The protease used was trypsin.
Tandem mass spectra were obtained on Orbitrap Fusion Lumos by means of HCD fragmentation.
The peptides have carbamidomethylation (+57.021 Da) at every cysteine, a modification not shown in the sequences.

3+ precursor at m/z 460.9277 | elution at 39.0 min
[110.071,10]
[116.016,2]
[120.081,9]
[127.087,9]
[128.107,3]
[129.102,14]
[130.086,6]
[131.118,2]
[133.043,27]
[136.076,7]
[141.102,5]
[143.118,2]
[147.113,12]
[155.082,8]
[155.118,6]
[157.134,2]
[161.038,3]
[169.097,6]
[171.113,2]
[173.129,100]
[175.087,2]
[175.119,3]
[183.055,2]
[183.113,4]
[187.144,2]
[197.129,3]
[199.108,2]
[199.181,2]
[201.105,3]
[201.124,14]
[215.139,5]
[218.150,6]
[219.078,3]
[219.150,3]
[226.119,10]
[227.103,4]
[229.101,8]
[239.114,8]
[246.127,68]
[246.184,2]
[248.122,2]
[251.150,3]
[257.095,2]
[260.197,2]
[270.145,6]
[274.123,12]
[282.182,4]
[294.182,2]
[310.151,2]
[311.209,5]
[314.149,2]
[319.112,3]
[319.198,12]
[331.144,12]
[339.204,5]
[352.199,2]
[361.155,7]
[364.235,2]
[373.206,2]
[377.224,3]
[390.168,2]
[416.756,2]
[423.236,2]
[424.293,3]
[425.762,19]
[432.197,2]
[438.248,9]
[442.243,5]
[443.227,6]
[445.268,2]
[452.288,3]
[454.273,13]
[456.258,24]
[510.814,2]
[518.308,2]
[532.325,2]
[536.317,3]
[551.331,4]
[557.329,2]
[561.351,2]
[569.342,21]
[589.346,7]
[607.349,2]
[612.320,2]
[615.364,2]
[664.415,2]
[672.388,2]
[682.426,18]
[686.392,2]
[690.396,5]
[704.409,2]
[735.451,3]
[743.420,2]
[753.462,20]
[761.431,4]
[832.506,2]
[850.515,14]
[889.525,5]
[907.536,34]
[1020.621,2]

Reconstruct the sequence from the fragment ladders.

The precursor ion at m/z 460.9277 carries charge 3+, so its neutral mass is 1379.761 Da.

y ladder from the C-terminus, baseline water + proton = 19.018:
y1 147.113: +128.095 = K
y2 218.150: +71.037 = A
y3 319.198: +101.048 = T
y4 456.258: +137.060 = H
y5 569.342: +113.084 = L/I
y6 682.426: +113.084 = L/I
y7 753.462: +71.036 = A
y8 850.515: +97.053 = P
y9 907.536: +57.021 = G
y10 1020.621: +113.085 = L/I
Last y ion to MH+: 360.15 = a gap (residues unknown)

b series (read from the N-terminus; start 1.007, a proton):
b2 201.124: +200.117 = possibly L/I + S, or T + V (order not shown)
b3 361.155: +160.031 = C(+57.02)

Result: [200.117]CLGPALLHTAK, incomplete where a mass is shown. L = Leu or Ile.

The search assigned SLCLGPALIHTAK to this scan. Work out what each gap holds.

Gap 200.117 -> SL (200.116)
The whole peptide comes to 1379.760 Da, against 1379.761 measured.

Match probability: 0.99
Matched peaks:
y1	147.11
y2	218.15
y3	319.20
y4	456.26
y5	569.34
y6	682.43
y7	753.46
y8	850.52
y8 2+	425.76
y9	907.54
y9 2+	454.27
y10	1020.62
y10 2+	510.81
b2	201.12
b3	361.16
y1-H2O	129.10
y1-NH3	130.09
y4-H2O	438.25
y5-H2O	551.33
y6-H2O	664.42
y7-H2O	735.45
y8-H2O	832.51
y8-H2O 2+	416.76
y9-H2O	889.53
y9-H2O 2+	445.27
b2-H2O	183.11
a2	173.13
internal GP-CO	127.09
internal PA-CO	141.10
internal LG-CO	143.12
internal GP	155.08
internal PA	169.10
internal LG	171.11
internal GPA	226.12
internal HT	239.11
internal LC-CO	246.13
internal IH	251.15
internal LC	274.12
internal PAL	282.18
internal HTA	310.15
internal CLG	331.14
internal LGPA	339.20
internal IHT	352.20
internal LIH	364.24
internal IHTA	423.24
internal PALIH	532.33
imm. H	110.07
imm. C(cam)	133.04